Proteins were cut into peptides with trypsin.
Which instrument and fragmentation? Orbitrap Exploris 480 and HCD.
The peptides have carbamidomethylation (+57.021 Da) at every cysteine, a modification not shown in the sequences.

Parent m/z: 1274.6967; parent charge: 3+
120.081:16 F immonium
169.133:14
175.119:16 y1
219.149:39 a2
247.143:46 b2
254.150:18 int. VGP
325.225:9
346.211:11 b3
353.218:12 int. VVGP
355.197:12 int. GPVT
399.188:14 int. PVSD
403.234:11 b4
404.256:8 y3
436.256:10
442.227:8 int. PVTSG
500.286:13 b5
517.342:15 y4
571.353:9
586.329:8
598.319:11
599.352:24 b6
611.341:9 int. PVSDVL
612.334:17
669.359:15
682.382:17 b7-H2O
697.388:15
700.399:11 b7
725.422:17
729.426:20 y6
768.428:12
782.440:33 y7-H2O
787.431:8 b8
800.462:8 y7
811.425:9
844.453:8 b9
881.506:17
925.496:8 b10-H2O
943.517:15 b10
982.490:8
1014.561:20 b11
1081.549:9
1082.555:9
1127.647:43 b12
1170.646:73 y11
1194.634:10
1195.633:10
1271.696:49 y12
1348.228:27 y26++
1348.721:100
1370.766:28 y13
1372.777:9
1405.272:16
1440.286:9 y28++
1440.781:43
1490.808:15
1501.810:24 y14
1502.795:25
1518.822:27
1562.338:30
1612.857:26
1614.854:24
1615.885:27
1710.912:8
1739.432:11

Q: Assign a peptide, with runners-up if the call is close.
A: FVVGPVTSGVAIPVSDVLAENGVLMVTPTATAPDLTKR
How sure: almost certain, 99%

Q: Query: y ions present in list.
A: y1, y3, y4, y6, y7, y11, y12, y13, y14, y26 and y28.

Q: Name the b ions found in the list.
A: b2, b3, b4, b5, b6, b7, b8, b9, b10, b11 and b12.

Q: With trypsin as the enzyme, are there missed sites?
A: 1 in total, after K37.